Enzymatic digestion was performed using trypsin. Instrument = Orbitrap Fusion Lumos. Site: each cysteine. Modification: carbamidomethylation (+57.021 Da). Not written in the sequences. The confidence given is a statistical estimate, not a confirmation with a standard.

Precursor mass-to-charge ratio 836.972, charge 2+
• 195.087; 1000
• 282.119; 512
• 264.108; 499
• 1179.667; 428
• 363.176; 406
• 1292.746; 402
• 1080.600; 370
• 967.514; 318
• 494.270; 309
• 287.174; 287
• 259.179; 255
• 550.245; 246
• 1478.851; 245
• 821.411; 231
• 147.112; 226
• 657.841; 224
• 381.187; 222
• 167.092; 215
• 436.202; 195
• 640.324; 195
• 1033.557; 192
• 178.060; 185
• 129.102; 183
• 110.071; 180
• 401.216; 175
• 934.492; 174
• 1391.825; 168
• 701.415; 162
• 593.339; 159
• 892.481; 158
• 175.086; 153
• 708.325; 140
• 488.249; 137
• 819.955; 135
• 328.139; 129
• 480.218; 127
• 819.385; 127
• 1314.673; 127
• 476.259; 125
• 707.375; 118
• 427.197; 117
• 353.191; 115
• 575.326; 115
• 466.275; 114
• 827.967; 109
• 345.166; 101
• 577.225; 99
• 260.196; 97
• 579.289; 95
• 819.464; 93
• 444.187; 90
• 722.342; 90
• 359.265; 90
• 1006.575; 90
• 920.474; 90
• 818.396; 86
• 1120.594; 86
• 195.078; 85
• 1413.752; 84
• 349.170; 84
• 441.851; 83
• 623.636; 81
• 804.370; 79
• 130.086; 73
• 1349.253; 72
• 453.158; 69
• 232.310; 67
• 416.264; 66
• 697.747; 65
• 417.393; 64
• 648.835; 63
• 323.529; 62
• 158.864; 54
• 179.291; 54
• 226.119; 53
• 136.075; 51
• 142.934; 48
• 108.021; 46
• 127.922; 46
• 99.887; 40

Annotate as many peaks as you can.
147.112: y1 +K; 260.196: y2 +I; 359.265: y3 +V; 701.415: y6 +NLD; 967.514: y8 +EH; 1080.600: y9 +I; 1179.667: y10 +V; 1292.746: y11 +L; 1391.825: y12 +V; 1478.851: y13 +S; 195.087: b2 +GH; 282.119: b3 +S; 381.187: b4 +V; 494.270: b5 +L; 593.339: b6 +V; 1314.673: b12; 657.841: b12^2+; 1413.752: b13 +V; 707.375: b13^2+; 129.102: y1-H2O; 130.086: y1-NH3; 264.108: b3-H2O; 363.176: b4-H2O; 476.259: b5-H2O; 575.326: b6-H2O; 648.835: b12-H2O^2+; 167.092: a2; 353.191: a4; 466.275: a5; 827.967: p-H2O^2+; 480.218: internal HNLD; 110.071: imm. H

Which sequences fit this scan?
GHSVLVIEHNLDVIK (high, 99%)

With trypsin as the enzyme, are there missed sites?
Missed cleavages: none.

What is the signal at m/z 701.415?
Ion y6 is the peak at m/z 701.415: the last 6 residues (NLDVIK), charge 1+.

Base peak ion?
The peak at m/z 195.087 is the ion b2, which here means the first 2 residues (GH), charge 1+.

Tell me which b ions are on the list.
b2, b3, b4, b5, b6, b12 and b13.